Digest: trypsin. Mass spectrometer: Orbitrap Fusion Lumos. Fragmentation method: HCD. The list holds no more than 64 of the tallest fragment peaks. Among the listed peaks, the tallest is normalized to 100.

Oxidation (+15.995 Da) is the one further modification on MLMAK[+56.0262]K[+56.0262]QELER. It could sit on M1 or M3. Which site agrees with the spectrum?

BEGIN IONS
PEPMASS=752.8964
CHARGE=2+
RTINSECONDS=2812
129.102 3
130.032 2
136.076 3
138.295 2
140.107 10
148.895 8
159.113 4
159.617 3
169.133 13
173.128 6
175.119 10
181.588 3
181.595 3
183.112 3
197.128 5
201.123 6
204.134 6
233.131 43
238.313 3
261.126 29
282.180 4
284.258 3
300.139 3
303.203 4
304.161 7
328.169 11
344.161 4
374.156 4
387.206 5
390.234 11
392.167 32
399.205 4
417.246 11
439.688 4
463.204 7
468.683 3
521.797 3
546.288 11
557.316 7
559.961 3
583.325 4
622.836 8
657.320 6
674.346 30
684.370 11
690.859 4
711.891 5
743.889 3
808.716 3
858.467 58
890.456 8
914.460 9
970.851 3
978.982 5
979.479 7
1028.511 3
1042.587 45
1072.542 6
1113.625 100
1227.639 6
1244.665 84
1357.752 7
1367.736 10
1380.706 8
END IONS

The site of modification is M1; the peptide is M[+15.9949]LMAK[+56.0262]K[+56.0262]QELER. The fragment evidence, b2 at 261.126, y9^2+ at 622.836 and y9 at 1244.665, agrees with M1 but not with M3.

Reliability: probable, 90%
What each peak is: y1 (175.119) | b2-64 (197.128) | a2 (233.131) | b2 (261.126) | y2 (304.161) | b3-64 (328.169) | b3-18 (374.156) | internal MAK[+56.0262] (387.206) | b3 (392.167) | b4-64 (399.205) | y3 (417.246) | b4 (463.204) | y7^2+ (521.797) | y4 (546.288) | y8^2+ (557.316) | b5-64 (583.325) | y9^2+ (622.836) | y5-17 (657.320) | y5 (674.346) | parent-18^2+ (743.889) | y6 (858.467) | y7 (1042.587) | y8 (1113.625) | y9-17 (1227.639) | y9 (1244.665) | y10 (1357.752)